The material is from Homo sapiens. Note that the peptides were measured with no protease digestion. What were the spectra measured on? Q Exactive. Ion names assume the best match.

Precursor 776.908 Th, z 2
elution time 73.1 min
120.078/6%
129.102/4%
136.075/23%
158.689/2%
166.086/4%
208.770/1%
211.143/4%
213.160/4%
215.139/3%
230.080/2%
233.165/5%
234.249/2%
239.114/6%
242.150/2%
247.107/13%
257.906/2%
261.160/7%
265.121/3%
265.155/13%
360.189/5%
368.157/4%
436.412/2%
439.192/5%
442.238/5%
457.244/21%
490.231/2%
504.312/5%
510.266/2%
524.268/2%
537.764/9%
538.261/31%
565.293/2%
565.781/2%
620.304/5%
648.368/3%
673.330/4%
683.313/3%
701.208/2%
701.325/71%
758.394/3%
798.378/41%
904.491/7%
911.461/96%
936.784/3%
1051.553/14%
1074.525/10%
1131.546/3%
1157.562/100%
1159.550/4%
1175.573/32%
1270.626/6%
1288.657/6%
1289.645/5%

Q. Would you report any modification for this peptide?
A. No, nothing to report.

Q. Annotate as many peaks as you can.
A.
136.075 imm Y
166.086 y1
211.143 internal PL
213.160 internal IV
215.139 internal TI
239.114 b2
265.155 y2
360.189 internal VYP
368.157 b3
439.192 b4
510.266 a5
537.764 b9^2+
538.261 b5
673.330 a6
683.313 b6-H2O
701.325 b6
798.378 b7
911.461 b8
1074.525 b9
1157.562 b10-H2O
1175.573 b10
1288.657 b11

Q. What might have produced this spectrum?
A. THEAVYPLYTIVF
Assignment confidence: confident, 99%

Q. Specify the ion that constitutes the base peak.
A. Ion: b10-H2O. m/z: 1157.562. Corresponds to the first 10 residues (THEAVYPLYT), charge 1+ after loss of water.